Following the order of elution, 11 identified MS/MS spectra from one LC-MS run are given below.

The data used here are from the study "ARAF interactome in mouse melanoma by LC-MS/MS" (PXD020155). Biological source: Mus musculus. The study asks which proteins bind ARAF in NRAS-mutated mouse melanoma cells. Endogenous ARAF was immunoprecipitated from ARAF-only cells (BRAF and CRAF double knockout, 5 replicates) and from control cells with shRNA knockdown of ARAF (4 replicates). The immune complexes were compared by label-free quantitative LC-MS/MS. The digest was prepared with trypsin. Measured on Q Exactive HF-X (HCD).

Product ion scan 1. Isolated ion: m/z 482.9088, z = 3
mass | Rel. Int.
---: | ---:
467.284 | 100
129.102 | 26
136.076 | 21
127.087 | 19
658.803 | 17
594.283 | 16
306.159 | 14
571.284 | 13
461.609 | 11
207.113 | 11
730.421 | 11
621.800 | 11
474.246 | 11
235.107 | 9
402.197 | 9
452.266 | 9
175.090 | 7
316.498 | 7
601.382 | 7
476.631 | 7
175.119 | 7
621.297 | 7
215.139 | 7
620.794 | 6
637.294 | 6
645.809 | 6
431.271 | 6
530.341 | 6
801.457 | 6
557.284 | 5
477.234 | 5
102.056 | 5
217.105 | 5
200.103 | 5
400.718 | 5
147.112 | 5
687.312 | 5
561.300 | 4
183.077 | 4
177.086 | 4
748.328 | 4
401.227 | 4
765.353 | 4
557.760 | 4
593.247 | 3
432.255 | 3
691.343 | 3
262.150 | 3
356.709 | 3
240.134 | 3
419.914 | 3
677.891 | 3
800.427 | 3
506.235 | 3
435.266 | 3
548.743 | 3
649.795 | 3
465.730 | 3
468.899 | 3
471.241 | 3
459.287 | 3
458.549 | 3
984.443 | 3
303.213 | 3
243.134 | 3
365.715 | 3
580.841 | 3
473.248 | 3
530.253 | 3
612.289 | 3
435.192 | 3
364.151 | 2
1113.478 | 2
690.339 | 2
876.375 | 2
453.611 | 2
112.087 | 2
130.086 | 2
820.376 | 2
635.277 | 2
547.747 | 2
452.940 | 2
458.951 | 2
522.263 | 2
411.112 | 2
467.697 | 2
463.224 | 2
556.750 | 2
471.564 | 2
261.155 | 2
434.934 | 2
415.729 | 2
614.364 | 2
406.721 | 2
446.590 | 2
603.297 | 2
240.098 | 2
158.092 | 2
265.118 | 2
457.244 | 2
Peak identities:
175.119 → y1 +R
306.159 → y2 +M
506.235 → y4 +AE
635.277 → y5 +E
474.246 → y7++ +RR
402.197 → y9+++ +QE
243.134 → b2 +LE
406.721 → b6++
471.241 → b7++ +E
571.284 → b9++ +AE
158.092 → y1-NH3
465.730 → y7-NH3++
530.253 → y8-NH3++
594.283 → y9-NH3++
658.803 → y10-NH3++
215.139 → a2
477.234 → precursor-NH3+++
102.056 → imm E
112.087 → imm R-NH3
Leading candidate: LEQERREAEMR
Conf.: 99%

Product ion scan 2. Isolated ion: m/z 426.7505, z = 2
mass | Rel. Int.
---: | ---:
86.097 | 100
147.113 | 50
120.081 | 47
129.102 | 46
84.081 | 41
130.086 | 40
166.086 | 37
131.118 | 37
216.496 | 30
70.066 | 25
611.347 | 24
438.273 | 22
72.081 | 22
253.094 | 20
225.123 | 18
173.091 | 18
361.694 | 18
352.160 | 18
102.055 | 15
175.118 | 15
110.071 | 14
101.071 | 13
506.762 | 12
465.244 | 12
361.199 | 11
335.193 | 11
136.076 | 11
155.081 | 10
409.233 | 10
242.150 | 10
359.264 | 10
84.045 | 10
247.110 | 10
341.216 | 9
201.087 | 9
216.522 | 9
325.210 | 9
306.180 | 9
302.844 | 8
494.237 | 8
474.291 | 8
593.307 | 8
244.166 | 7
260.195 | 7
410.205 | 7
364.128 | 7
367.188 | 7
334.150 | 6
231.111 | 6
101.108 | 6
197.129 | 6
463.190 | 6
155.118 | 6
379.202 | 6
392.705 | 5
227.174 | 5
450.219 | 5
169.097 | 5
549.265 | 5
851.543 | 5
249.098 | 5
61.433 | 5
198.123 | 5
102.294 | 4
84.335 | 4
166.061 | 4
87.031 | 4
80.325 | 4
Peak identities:
147.113 → y1 +K
260.195 → y2 +L
359.264 → y3 +V
474.291 → y4 +D
611.347 → y5 +H
306.180 → y5++
242.150 → b2 +LQ
379.202 → b3 +H
494.237 → b4 +D
593.307 → b5 +V
129.102 → y1-H2O
130.086 → y1-NH3
361.694 → y6-NH3++
225.123 → b2-NH3
361.199 → b3-H2O
352.160 → int HDV
465.244 → int HDVL
72.081 → imm V
84.045 → imm Q-NH3
84.081 → imm K-NH3
86.097 → imm L/I
101.071 → imm Q
101.108 → imm K
110.071 → imm H
Leading candidate: LQHDVLK
Conf.: 99%

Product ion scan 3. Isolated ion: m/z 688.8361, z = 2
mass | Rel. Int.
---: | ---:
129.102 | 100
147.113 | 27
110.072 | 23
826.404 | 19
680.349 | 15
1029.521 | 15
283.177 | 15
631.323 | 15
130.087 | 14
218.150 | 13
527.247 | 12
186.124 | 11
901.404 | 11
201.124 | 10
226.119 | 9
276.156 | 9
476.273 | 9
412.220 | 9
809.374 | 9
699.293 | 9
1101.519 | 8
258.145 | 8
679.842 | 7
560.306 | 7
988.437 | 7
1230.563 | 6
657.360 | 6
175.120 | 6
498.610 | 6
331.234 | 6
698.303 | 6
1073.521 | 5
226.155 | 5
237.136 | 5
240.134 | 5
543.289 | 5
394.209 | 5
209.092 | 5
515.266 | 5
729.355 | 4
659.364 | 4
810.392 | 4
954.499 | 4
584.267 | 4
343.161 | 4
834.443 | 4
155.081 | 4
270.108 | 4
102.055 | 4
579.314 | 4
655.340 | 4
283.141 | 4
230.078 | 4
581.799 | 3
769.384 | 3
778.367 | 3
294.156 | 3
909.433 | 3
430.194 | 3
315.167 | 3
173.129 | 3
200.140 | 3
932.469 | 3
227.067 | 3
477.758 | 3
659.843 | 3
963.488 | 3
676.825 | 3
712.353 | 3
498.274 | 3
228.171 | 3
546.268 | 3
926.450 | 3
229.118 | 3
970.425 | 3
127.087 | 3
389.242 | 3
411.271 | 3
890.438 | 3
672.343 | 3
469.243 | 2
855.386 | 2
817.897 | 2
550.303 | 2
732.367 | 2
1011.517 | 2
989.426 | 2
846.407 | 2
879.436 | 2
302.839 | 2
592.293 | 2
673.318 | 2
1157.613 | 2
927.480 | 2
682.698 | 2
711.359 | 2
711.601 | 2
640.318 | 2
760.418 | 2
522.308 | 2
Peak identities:
147.113 → y1 +K
276.156 → y2 +E
389.242 → y3 +L
476.273 → y4 +S
546.268 → y9++
631.323 → y11++ +LG
229.118 → b2 +DL
901.404 → b8
988.437 → b9 +S
1101.519 → b10 +L
1230.563 → b11 +E
129.102 → y1-H2O
130.087 → y1-NH3
1073.521 → y9-H2O
970.425 → b9-H2O
201.124 → a2
258.145 → a3
102.055 → imm E
Leading candidate: DLGERQSDSLEK
Conf.: 99%

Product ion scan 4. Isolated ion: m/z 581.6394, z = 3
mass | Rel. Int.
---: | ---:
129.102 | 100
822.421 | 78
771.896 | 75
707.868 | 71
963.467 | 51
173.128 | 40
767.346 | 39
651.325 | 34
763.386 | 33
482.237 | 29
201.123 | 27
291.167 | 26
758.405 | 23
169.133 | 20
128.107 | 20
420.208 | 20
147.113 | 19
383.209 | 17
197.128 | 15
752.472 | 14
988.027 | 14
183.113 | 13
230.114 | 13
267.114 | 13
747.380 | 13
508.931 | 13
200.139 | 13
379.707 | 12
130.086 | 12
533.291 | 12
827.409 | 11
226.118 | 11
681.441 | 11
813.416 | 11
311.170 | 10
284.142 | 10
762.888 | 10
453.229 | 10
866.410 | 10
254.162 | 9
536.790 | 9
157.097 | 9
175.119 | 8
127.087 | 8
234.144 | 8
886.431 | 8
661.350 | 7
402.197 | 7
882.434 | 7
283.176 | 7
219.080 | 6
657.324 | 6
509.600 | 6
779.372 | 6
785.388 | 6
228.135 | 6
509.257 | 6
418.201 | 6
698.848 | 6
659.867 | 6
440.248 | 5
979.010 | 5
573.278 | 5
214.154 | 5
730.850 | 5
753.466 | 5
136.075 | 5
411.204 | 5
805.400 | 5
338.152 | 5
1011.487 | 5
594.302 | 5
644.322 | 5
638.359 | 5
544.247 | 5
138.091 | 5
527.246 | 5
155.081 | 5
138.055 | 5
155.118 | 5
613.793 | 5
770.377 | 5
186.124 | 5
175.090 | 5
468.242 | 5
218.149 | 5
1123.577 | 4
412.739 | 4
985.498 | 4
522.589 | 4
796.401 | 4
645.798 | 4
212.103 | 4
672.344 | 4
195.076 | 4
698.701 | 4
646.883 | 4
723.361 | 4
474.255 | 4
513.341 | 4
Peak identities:
147.113 → y1 +K
234.144 → y2 +S
291.167 → y3 +G
420.208 → y4 +E
533.291 → y5 +I
661.350 → y6 +Q
758.405 → y7 +P
379.707 → y7++
536.790 → y10++ +RSA
594.302 → y11++ +D
651.325 → y12++ +N
707.868 → y13++ +I
771.896 → y14++ +Q
822.421 → y15++ +T
201.123 → b2 +VT
985.498 → b9
129.102 → y1-H2O
130.086 → y1-NH3
402.197 → y4-H2O
644.322 → y6-NH3
762.888 → y14-H2O++
763.386 → y14-NH3++
813.416 → y15-H2O++
183.113 → b2-H2O
311.170 → b3-H2O
173.128 → a2
200.139 → int IN-CO
212.103 → int TQ-H2O
226.118 → int PQ
228.135 → int IN
230.114 → int TQ
468.242 → int PQIE
Leading candidate: VTQINDRSAPQIEGSK
Conf.: 99%

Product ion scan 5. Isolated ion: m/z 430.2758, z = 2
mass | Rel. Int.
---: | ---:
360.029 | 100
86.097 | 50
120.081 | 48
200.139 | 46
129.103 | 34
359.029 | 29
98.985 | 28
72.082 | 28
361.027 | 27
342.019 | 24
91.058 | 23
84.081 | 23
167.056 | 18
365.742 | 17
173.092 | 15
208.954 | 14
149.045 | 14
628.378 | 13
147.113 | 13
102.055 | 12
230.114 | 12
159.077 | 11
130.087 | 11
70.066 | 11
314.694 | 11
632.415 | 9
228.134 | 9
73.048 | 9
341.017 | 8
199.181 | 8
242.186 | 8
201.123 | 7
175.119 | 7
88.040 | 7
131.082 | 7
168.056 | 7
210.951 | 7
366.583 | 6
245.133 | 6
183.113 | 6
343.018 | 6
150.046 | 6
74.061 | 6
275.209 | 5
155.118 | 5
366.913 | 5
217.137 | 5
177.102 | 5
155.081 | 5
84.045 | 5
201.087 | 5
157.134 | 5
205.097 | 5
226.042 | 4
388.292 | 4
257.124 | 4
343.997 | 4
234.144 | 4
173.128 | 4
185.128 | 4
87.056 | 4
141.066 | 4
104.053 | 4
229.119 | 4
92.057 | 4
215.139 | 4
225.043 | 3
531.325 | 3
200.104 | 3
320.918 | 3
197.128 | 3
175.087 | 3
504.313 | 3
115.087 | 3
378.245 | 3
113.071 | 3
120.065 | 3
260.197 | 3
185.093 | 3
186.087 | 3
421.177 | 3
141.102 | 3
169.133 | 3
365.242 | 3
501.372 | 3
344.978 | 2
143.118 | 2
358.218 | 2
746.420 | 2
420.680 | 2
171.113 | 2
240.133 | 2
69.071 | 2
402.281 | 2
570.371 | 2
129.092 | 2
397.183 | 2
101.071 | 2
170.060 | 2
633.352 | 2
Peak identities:
147.113 → y1 +K
275.209 → y2 +K
388.292 → y3 +L
501.372 → y4 +L
632.415 → y5 +M
228.134 → b2 +NI
129.103 → y1-H2O
130.087 → y1-NH3
87.056 → a1
200.139 → a2
84.081 → imm K-NH3
86.097 → imm L/I
104.053 → imm M
Leading candidate: NIMLLKK
Conf.: 98%

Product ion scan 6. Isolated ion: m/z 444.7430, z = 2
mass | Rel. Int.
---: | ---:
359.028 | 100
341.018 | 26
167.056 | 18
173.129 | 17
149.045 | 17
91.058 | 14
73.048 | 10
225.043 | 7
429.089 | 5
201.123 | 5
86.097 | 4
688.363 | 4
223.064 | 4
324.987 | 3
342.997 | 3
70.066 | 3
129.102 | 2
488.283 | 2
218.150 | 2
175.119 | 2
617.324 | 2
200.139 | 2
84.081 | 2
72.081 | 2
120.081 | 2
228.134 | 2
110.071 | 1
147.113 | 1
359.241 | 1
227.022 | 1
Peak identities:
175.119 → y1 +R
359.241 → y3 +AL
488.283 → y4 +E
617.324 → y5 +E
688.363 → y6 +A
201.123 → b2 +SL
173.129 → a2
86.097 → imm L/I
Leading candidate: SLAEEALR
Conf.: 90%

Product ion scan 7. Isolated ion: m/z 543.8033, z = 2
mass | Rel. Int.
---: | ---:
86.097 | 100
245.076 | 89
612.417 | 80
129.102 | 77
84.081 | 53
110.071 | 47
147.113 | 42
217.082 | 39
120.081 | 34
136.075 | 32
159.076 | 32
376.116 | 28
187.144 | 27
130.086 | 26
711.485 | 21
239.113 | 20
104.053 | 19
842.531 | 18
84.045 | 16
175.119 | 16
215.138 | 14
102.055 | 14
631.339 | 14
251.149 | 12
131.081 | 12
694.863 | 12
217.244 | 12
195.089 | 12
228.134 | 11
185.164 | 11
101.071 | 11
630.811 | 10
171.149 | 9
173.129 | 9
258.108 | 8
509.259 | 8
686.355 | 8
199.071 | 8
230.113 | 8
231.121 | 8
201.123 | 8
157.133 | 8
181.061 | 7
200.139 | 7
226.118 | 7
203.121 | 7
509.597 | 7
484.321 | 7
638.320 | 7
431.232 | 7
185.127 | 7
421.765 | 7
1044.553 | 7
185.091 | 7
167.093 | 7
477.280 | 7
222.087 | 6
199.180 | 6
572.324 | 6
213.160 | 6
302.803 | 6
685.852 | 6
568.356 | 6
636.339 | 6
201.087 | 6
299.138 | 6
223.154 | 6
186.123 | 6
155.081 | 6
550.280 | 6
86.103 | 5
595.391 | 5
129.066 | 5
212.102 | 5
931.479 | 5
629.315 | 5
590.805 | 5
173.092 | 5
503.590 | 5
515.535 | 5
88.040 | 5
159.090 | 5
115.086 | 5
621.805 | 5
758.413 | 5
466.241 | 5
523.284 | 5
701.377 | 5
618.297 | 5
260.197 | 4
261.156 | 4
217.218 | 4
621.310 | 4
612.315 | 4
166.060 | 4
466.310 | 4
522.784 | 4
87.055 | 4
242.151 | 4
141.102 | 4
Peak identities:
147.113 → y1 +K
612.417 → y5
711.485 → y6 +V
842.531 → y7 +M
421.765 → y7++
245.076 → b2 +DE
376.116 → b3 +M
129.102 → y1-H2O
130.086 → y1-NH3
595.391 → y5-NH3
477.280 → y8-H2O++
88.040 → a1
217.082 → a2
466.310 → int VPRL
84.045 → imm E-H2O
84.081 → imm K-NH3
86.097 → imm L/I
102.055 → imm E
104.053 → imm M
Leading candidate: DEMVPRLVK
Conf.: 98%

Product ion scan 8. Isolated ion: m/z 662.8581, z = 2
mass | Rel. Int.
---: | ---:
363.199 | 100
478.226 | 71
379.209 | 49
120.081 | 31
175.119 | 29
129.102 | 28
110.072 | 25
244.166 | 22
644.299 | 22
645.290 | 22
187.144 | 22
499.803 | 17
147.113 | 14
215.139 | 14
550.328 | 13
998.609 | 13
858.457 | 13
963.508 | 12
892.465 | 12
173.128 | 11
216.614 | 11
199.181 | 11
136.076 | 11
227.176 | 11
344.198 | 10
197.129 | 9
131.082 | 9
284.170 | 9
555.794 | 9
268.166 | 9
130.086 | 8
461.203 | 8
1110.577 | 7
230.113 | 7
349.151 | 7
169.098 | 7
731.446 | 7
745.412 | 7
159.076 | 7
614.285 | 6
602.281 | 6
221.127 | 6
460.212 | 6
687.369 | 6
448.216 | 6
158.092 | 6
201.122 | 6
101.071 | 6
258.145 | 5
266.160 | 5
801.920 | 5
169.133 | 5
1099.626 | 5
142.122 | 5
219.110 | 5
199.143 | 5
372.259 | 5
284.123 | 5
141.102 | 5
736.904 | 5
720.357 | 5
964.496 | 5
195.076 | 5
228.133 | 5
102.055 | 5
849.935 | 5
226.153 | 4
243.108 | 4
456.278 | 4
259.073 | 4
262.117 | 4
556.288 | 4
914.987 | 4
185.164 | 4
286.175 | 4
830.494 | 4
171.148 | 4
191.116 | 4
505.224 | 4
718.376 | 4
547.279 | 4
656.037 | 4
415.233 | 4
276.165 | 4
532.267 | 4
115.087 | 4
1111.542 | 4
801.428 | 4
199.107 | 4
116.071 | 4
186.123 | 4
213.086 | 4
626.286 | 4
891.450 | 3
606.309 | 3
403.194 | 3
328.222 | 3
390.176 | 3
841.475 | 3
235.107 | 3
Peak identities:
147.113 → y1 +K
244.166 → y2 +P
372.259 → y3 +K
745.412 → y6 +NQM
892.465 → y7 +F
963.508 → y8 +A
1110.577 → y9 +F
555.794 → y9++
606.309 → y10++ +T
215.139 → b2 +LT
129.102 → y1-H2O
130.086 → y1-NH3
226.153 → y2-H2O
547.279 → y9-NH3++
197.129 → b2-H2O
344.198 → b3-H2O
415.233 → b4-H2O
532.267 → b9-H2O++
187.144 → a2
390.176 → int FNQ
101.071 → imm Q
120.081 → imm F
Leading candidate: LTFAFNQMKPK
Conf.: 99%

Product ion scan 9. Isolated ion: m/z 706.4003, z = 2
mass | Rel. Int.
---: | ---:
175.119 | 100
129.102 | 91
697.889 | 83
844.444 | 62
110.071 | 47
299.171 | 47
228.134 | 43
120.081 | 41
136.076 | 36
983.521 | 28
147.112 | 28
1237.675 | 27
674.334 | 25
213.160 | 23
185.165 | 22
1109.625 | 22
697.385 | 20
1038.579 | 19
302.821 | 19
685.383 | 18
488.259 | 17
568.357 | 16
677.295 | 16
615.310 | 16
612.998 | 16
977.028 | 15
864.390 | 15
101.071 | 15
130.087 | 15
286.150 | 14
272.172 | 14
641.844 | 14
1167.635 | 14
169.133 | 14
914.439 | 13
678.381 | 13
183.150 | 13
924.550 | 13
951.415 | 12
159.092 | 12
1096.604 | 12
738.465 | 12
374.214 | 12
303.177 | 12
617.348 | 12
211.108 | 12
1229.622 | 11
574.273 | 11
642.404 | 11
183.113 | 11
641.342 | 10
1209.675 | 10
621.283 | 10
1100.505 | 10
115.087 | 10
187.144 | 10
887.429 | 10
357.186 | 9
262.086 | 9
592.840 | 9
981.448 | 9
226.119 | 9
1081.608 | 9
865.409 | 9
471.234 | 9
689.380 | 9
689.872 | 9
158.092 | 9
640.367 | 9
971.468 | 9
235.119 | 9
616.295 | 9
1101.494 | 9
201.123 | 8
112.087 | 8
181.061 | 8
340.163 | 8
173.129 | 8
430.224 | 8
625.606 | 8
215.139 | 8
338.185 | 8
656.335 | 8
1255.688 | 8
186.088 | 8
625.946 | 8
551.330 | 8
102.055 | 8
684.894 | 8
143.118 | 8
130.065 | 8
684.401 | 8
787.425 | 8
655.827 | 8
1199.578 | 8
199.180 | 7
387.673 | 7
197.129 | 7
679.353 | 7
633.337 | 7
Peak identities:
175.119 → y1 +R
303.177 → y2 +Q
374.214 → y3 +A
488.259 → y4 +N
674.334 → y5 +W
787.425 → y6 +L
844.444 → y7 +G
592.840 → y10++ +ALR
228.134 → b2 +LN
299.171 → b3 +A
568.357 → b5 +LR
738.465 → b7 +GL
924.550 → b8 +W
1038.579 → b9 +N
1109.625 → b10 +A
1237.675 → b11 +Q
158.092 → y1-NH3
286.150 → y2-NH3
357.186 → y3-NH3
471.234 → y4-NH3
983.521 → y8-NH3
1096.604 → y9-NH3
1167.635 → y10-NH3
641.342 → y11-NH3++
211.108 → b2-NH3
551.330 → b5-NH3
697.385 → precursor-H2O++
697.889 → precursor-NH3++
186.088 → int NA
101.071 → imm Q
112.087 → imm R-NH3
159.092 → imm W
641.844 → y11-NH3++ isotope
Leading candidate: LNALRGLWNAQR
Conf.: 99%

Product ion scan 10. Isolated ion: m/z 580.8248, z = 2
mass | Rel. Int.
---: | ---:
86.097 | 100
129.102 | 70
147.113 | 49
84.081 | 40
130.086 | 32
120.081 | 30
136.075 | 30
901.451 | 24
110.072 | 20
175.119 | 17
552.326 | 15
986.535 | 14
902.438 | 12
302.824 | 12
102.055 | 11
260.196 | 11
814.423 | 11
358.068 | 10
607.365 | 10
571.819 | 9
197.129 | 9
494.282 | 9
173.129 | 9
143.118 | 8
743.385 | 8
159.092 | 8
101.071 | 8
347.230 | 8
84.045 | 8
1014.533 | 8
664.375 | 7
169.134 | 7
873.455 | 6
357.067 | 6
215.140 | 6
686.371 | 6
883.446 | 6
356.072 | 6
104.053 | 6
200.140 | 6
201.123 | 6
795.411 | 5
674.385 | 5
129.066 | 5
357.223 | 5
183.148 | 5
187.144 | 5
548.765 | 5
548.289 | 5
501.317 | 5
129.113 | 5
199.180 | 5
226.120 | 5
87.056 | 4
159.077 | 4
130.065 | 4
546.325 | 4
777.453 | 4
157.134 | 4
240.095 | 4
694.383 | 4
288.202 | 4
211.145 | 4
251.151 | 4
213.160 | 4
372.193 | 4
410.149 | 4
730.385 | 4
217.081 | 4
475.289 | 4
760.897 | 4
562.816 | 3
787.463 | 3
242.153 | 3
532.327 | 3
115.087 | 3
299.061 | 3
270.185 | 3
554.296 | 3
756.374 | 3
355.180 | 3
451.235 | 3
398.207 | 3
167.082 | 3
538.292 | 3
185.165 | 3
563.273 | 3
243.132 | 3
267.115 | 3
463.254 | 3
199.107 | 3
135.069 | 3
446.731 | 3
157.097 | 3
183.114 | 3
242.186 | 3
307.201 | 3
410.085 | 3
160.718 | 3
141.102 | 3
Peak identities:
147.113 → y1 +K
260.196 → y2 +I
347.230 → y3 +S
475.289 → y5 +GA
546.325 → y6 +A
686.371 → b6
743.385 → b7 +G
372.193 → b7++
814.423 → b8 +A
901.451 → b9 +S
451.235 → b9++
1014.533 → b10 +I
129.102 → y1-H2O
130.086 → y1-NH3
242.186 → y2-H2O
883.446 → b9-H2O
84.045 → a1
197.129 → a2
873.455 → a9
571.819 → precursor-H2O++
357.223 → int LSR
84.081 → imm K-NH3
86.097 → imm L/I
101.071 → imm Q
120.081 → imm F
129.113 → imm R
Leading candidate: [Gln->pyro-Glu]-QLSRFAGASIK
Conf.: 98%

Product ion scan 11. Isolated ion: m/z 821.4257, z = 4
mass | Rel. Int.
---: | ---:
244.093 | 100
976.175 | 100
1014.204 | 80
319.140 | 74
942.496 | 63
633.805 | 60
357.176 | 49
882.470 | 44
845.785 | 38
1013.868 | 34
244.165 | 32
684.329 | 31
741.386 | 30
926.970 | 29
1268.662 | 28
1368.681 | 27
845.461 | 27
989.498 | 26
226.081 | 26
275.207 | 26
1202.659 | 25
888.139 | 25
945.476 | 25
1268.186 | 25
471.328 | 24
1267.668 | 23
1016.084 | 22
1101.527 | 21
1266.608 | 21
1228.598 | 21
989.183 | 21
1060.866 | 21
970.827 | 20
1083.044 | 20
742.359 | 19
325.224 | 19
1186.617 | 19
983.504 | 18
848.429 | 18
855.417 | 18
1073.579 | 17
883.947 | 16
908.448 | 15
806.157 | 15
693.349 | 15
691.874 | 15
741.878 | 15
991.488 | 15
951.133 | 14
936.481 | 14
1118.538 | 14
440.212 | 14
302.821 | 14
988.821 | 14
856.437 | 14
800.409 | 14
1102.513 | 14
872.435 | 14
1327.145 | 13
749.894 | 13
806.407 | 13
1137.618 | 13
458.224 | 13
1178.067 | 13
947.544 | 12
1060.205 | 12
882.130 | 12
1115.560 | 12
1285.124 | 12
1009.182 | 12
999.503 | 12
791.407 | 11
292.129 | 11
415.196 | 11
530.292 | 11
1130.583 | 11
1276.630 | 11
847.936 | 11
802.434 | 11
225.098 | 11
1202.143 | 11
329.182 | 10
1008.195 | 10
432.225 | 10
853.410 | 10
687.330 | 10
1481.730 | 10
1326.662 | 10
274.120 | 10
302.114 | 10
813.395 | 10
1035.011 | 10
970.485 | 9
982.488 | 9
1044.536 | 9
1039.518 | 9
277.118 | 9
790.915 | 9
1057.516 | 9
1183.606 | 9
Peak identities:
275.207 → y2 +KK
471.328 → y4 +PV
947.544 → y16++
1016.084 → y17++ +H
1137.618 → y19++ +QD
1202.143 → y20++ +E
1267.668 → y21++ +M
845.461 → y21+++
888.139 → y22+++ +Q
942.496 → y23+++ +Y
976.175 → y24+++ +T
1013.868 → y25+++ +L
244.093 → b2 +NE
357.176 → b3 +L
458.224 → b4 +T
970.485 → b24+++
226.081 → b2-H2O
440.212 → b4-H2O
329.182 → a3
325.224 → int PVK
415.196 → int ERE
970.827 → b24+++ isotope
1014.204 → y25+++ isotope
Leading candidate: NELTYQMEQDHNLQSVLQERELLPVKK
Conf.: 90%